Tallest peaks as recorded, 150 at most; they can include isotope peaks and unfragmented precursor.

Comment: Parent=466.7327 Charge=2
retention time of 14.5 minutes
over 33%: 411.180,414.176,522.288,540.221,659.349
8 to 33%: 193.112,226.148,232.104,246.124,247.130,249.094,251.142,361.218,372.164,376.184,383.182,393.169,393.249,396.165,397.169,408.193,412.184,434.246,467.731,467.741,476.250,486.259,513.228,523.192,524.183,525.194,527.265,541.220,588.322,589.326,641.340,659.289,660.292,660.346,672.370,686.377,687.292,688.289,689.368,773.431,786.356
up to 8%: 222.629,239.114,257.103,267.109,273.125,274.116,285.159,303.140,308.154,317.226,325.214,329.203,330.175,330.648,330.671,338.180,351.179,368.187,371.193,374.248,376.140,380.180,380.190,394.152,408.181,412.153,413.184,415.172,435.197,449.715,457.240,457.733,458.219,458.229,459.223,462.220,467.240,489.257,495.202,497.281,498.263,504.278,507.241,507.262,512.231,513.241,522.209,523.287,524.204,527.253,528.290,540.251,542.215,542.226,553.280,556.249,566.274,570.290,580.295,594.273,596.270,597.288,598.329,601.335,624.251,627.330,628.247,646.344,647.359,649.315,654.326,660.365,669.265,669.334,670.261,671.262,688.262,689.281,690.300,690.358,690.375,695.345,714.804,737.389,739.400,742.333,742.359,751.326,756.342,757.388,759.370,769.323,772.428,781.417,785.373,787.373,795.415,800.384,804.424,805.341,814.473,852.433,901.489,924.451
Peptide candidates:
- C[Carbamidomethyl]LHEFVK | 0.99
Formula: C42H65N11O11S
Monoisotopic mass: 931.4586 Da
Intensity explained: 41%
Bonds covered: 6 of 6
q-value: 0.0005
Protein: Endophilin-B2 (SH3GLB2, Q9NR46)
Measured neutral mass: 931.451 Da
Order not shown by the fragments: none
Marked peaks:
ion	m/z
a2	246.124
b2	274.116
y5^2+	330.175
EFV internal	376.184
LHE internal	380.190
a3	383.182
b3-H2O	393.169
y3	393.249
HEF-H2O internal	396.165
b3	411.180
b3 iso1	412.184
b3 iso2	413.184
HEF internal	414.176
precursor-H2O^2+	457.733
precursor-NH3^2+	458.219
y4-H2O	504.278
HEFV internal	513.241
b4-H2O	522.209
y4	522.288
y4 iso1	523.287
b4	540.221
b4 iso1	541.220
b4 iso2	542.226
y5-H2O	641.340
y5	659.349
b5	687.292
b5 iso1	688.289
y6	772.428
b6	786.356

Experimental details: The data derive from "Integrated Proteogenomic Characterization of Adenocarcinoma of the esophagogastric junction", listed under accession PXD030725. The sample material stems from Homo sapiens. The digesting enzyme was trypsin. Mass spectrometer used: autoflex.